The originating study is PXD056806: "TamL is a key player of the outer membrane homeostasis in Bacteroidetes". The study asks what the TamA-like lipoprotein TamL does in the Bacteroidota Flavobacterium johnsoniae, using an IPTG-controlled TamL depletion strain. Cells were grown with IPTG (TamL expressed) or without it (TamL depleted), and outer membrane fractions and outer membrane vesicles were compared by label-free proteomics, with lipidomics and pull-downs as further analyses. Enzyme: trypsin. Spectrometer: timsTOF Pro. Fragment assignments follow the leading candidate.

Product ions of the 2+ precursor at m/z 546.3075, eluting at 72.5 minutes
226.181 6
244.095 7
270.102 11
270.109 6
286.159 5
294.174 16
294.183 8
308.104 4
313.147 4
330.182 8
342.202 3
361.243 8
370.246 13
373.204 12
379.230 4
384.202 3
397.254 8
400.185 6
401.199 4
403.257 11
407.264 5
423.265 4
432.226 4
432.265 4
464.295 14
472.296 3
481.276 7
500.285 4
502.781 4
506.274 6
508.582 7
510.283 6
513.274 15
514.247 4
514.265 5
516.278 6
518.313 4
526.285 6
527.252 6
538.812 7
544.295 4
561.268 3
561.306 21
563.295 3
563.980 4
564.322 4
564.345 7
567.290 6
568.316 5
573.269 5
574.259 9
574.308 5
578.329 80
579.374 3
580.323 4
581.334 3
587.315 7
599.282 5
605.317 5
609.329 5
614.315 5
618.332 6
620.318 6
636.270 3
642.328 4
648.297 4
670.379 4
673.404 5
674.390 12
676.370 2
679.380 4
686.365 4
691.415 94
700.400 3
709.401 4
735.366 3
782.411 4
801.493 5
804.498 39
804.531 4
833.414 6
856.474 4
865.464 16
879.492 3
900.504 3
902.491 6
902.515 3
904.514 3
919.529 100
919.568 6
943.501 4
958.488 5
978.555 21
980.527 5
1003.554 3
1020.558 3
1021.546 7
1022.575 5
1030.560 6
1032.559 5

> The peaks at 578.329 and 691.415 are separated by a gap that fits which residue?
Spacing 113.086 -> leucine or isoleucine (L/I), residue mass 113.084.

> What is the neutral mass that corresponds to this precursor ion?
1090.600 Da, the result of (m/z minus 1.00728) times 2.

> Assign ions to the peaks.
* 294.18 = y2+ +FK
* 407.26 = y3+ +L
* 464.30 = y4+ +G
* 578.33 = y5+ +N
* 691.42 = y6+ +I
* 804.50 = y7+ +L
* 919.53 = y8+ +D
* 1020.56 = y9+ +T
* 401.20 = b4+
* 561.31 = y5-NH3+
* 674.39 = y6-NH3+
* 902.49 = y8-NH3+
* 1003.55 = y9-NH3+
* 270.11 = b3-H2O+
* 432.23 = int. NGLF

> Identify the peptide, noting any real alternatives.
ATDLINGLFK (prob. 99%)
Probably co-isolated: LLDEFILTK (2+), giving b3+ 342.20, y3+ 361.24, y7+ 865.46, y8+ 978.56